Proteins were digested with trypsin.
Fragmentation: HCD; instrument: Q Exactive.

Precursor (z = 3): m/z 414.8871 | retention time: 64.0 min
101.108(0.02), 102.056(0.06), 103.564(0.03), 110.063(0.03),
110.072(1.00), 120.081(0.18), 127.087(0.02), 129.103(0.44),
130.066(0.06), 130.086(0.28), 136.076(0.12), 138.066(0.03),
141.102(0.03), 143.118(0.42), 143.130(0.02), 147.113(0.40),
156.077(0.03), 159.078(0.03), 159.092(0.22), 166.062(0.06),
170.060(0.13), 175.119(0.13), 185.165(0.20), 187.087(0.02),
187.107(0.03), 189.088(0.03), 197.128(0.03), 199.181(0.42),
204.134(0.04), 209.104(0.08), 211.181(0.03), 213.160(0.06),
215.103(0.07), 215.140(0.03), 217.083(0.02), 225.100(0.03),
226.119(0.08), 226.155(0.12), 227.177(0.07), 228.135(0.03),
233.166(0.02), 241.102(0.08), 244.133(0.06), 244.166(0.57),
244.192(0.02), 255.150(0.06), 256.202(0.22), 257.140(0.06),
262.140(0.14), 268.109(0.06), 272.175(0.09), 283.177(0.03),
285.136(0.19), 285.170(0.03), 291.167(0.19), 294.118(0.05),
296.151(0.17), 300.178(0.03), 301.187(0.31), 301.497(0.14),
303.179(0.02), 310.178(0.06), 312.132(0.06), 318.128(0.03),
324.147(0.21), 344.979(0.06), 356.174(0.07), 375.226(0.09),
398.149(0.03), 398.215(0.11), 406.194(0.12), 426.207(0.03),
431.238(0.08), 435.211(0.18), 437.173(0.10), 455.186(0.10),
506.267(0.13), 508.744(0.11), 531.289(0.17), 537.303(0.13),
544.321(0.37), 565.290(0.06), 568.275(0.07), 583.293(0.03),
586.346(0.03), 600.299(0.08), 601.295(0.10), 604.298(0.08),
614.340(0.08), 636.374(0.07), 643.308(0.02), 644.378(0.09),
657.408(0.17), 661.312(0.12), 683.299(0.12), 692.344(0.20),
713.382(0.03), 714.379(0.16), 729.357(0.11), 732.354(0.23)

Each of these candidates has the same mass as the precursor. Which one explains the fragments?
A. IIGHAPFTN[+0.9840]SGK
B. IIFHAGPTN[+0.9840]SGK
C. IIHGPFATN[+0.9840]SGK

Answer: B (IIFHAGPTN[+0.9840]SGK). Matched b and y fragment ions: 7 for A, 11 for B and 7 for C.

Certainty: high, 99%
Peak identities: {"y1": 147.113, "y2": 204.134, "y3": 291.167, "y4": 406.194, "y6": 604.298, "y7": 661.312, "y8": 732.354, "y9++": 435.211, "y10++": 508.744, "y11++": 565.290, "b2": 227.177, "y1-H2O": 129.103, "y1-NH3": 130.086, "y2-NH3": 187.107, "y7-H2O": 643.308, "y9-H2O++": 426.207, "a2": 199.181, "internal AGP": 226.119, "internal FHA": 356.174, "imm(K)": 101.108, "imm(H)": 110.072, "imm(F)": 120.081}